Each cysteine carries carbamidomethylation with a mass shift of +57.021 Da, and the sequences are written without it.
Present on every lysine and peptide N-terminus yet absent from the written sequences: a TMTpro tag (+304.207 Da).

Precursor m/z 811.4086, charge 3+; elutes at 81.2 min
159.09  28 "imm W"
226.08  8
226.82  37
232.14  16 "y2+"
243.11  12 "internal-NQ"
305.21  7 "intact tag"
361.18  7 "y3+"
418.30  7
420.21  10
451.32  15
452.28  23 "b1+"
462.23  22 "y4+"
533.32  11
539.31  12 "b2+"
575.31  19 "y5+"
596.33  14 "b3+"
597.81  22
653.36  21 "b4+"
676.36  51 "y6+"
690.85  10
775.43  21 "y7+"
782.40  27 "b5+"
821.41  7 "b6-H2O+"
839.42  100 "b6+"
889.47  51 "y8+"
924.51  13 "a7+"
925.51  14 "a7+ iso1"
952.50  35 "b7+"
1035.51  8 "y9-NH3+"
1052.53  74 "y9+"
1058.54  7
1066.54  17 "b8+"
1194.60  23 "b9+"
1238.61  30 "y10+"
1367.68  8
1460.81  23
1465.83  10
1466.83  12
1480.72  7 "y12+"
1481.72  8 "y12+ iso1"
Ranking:
* FSGGEGINQWYNVTLTEGR (prob. 99%)
Modifications: only the fixed ones
Monoisotopic mass: 2431.2093 Da
Precursor error: -2.2 ppm
Bond coverage: 17 of 18
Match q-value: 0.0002

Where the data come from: Digestion of the proteins employed trypsin. The mass spectrometer used for acquisition was Orbitrap Fusion Lumos.